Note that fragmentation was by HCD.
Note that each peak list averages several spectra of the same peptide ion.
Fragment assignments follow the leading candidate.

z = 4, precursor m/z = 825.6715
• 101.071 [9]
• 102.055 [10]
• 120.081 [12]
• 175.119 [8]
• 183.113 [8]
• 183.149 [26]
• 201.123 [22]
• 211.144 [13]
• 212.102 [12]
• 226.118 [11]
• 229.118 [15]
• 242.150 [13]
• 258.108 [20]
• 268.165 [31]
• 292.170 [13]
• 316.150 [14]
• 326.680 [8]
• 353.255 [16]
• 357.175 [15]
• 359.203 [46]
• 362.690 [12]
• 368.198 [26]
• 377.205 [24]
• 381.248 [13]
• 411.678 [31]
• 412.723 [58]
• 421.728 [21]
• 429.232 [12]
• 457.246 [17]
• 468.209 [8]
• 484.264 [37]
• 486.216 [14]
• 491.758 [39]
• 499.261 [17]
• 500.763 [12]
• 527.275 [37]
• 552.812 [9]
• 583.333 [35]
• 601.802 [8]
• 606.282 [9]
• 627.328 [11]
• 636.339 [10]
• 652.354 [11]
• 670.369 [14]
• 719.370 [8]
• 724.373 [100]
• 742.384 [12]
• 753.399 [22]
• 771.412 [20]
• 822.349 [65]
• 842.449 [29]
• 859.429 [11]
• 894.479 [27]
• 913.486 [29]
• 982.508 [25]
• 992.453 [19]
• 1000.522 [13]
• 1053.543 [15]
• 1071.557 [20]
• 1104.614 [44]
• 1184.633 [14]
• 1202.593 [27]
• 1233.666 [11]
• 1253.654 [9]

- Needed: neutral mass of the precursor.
  3298.657 Da, the result of (m/z minus 1.00728) times 4.

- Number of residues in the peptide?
  Residue count: 31.

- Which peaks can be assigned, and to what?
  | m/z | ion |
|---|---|
| 175.12 | y1+ |
| 359.20 | y3+ |
| 822.35 | y7+ |
| 411.68 | y7++ |
| 992.45 | y9+ |
| 1202.59 | y11+ |
| 601.80 | y11++ |
| 484.26 | b4+ |
| 583.33 | b5+ |
| 670.37 | b6+ |
| 771.41 | b7+ |
| 842.45 | b8+ |
| 913.49 | b9+ |
| 1000.52 | b10+ |
| 1071.56 | b11+ |
| 1184.63 | b12+ |
| 499.26 | y5-H3PO4+ |
| 627.33 | y6-H3PO4+ |
| 724.37 | y7-H3PO4+ |
| 362.69 | y7-H3PO4++ |
| 894.48 | y9-H3PO4+ |
| 1104.61 | y11-H3PO4+ |
| 552.81 | y11-H3PO4++ |
| 1233.67 | y12-H3PO4+ |
| 652.35 | b6-H2O+ |
| 753.40 | b7-H2O+ |
| 982.51 | b10-H2O+ |
| 1053.54 | b11-H2O+ |
| 1253.65 | b13-H2O+ |
| 183.11 | LS-H2O internal |
| 183.15 | PL-CO internal |
| 201.12 | LS internal |
| 211.14 | PL internal |
| 226.12 | PQ internal |
| 229.12 | LD internal |
| 242.15 | LQ internal |
| 258.11 | QE internal |
| 268.17 | PLG internal |
| 316.15 | SLD internal |
| 357.18 | DLQ internal |
| 381.25 | PLGL internal |
| 429.23 | LSLD internal |
| 486.22 | DLQE internal |
| 101.07 | immonium Q |
| 102.06 | immonium E |

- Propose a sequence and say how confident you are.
  - (+144.10)-GPGQVSTAASALSLDLQEVEPLGLPQAS(+79.97)PSR: firm, 99%

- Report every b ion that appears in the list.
  b4, b5, b6, b7, b8, b9, b10, b11 and b12.

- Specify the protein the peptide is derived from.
  Enhancer of mRNA-decapping protein 4 (Edc4, Q3UJB9), residues 700 to 730.